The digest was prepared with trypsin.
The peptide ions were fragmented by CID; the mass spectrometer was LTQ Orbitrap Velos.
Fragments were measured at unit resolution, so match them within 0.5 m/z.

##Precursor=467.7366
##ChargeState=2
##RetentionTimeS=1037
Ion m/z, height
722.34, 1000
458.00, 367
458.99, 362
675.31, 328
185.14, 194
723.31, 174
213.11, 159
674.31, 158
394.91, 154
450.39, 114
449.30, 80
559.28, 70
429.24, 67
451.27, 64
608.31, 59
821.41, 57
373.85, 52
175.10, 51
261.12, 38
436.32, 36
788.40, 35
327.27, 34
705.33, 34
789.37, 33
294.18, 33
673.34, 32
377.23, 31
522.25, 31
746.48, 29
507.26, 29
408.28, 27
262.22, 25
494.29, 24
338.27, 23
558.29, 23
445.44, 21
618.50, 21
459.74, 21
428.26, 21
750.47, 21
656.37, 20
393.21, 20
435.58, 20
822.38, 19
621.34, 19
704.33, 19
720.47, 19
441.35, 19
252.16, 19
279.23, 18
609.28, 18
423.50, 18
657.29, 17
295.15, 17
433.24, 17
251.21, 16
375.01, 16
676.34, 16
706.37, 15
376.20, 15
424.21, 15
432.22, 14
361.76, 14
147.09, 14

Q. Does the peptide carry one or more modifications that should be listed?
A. No reportable modification.

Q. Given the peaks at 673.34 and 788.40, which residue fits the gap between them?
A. With a residue mass of 115.03, aspartate (D) matches the gap of 115.06.

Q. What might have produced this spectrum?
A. LVNNTMDK (99%)

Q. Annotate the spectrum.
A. 185.14 is a2 | 213.11 is b2 | 262.22 is y2 | 327.27 is b3 | 393.21 is y3 | 494.29 is y4 | 608.31 is y5 | 609.28 is y5 M+1 | 656.37 is b6-NH3 | 673.34 is b6 | 705.33 is y6-NH3 | 706.37 is y6-NH3 M+1 | 722.34 is y6 | 723.31 is y6 M+1 | 788.40 is b7 | 821.41 is y7 | 822.38 is y7 M+1

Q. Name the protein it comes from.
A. Glycosyl transferase (CD630_00190, Q18CA1), residues 47 to 54.

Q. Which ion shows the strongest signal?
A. The peak at m/z 722.34 is the ion y6, which here means the last 6 residues (NNTMDK), charge 1+.